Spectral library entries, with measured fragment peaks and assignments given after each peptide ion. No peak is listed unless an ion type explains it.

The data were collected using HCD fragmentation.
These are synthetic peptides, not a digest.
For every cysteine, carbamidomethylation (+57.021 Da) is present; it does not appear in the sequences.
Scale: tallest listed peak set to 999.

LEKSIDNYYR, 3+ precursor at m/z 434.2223
```text
136.076: 188 (imm Y)
175.119: 69 (y1)
215.139: 230 (a2)
243.134: 170 (b2)
251.126: 57 (y3 2+)
308.148: 44 (y4 2+)
334.683: 25 (b6-H2O 2+)
338.182: 528 (y2)
343.690: 159 (b6 2+)
357.149: 27 (y5-NH3 2+)
365.661: 23 (y5 2+)
392.198: 71 (b7-NH3 2+)
400.711: 55 (b7 2+)
428.220: 127 (precursor-H2O 3+)
428.547: 421 (precursor-NH3 3+)
430.267: 23 (a4)
440.245: 31 (b4-H2O)
444.245: 49 (internal-KSID)
458.260: 29 (b4)
482.242: 21 (b8 2+)
501.246: 422 (y3)
520.762: 36 (y8-H2O 2+)
521.254: 149 (y8-NH3 2+)
529.767: 815 (y8 2+)
543.351: 27 (a5)
553.334: 61 (b5-H2O)
571.345: 40 (b5)
585.283: 422 (y9-H2O 2+)
594.288: 999 (y9 2+)
598.263: 25 (y4-NH3)
615.288: 288 (y4)
668.361: 22 (b6-H2O)
686.372: 128 (b6)
713.294: 27 (y5-NH3)
730.315: 131 (y5)
783.389: 48 (b7-NH3)
800.415: 83 (b7)
843.400: 22 (y6)
913.411: 22 (y7-NH3)
930.432: 111 (y7)
```
Estimated confidence: 0.99

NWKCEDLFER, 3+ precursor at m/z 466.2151
```text
120.081: 105 (imm F)
159.092: 36 (imm W)
175.120: 71 (y1)
226.119: 114 (y3 2+)
273.135: 279 (a2)
282.661: 95 (y4 2+)
301.129: 106 (b2)
304.161: 282 (y2)
408.654: 73 (b6-NH3 2+)
412.198: 37 (b3-NH3)
417.165: 196 (b6 2+)
451.231: 999 (y3)
460.209: 124 (precursor-H2O 3+)
460.540: 405 (precursor-NH3 3+)
473.705: 50 (b7 2+)
484.710: 31 (y7 2+)
539.752: 105 (y8-H2O 2+)
548.758: 944 (y8 2+)
564.315: 308 (y4)
641.798: 339 (y9 2+)
679.340: 159 (y5)
808.382: 31 (y6)
816.301: 73 (b6-NH3)
833.324: 232 (b6)
946.415: 38 (b7)
968.411: 75 (y7)
```
Estimated confidence: 0.99